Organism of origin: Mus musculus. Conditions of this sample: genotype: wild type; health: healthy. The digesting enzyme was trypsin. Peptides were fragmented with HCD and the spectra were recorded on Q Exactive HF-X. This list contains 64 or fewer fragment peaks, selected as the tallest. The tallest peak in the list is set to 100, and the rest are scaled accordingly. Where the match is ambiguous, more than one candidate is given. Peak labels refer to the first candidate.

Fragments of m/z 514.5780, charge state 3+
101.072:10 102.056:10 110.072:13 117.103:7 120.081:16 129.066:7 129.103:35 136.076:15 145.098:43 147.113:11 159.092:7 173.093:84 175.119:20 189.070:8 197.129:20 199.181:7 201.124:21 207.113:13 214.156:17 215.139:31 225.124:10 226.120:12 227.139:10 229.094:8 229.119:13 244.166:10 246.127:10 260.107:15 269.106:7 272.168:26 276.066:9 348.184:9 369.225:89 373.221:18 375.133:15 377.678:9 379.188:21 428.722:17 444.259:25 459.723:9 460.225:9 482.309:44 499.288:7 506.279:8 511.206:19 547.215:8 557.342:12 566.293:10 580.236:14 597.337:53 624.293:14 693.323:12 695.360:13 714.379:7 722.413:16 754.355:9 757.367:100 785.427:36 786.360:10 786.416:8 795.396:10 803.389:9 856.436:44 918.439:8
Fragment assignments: 147.11: y1, 580.24: y5, 693.32: y6, 918.44: y8, 459.72: y8(2+), 269.11: b2, 511.21: b4, 624.29: b5, 129.10: y1-18, 101.07: imm. Q, 110.07: imm. H, 460.23: y8(2+) 13C
Candidate: MHNQIPQITC(cam)DGK (high, 90%)
Calculated mass: 1540.7126 Da; Precursor mass error: -0.3 ppm; Matched intensity: 13%; Organism: Mus musculus; Measured neutral mass: 1540.712 Da; Residues the ladder does not order: M1-H2, N3-Q4, P6-Q7, T9-G12
Probable second peptide in the scan: TAVC(cam)DIPPR (2+), giving 173.09: b2, 175.12: y1, 369.23: y3, 482.31: y4, 547.22: b5, 597.34: y5, 757.37: y6, 856.44: y7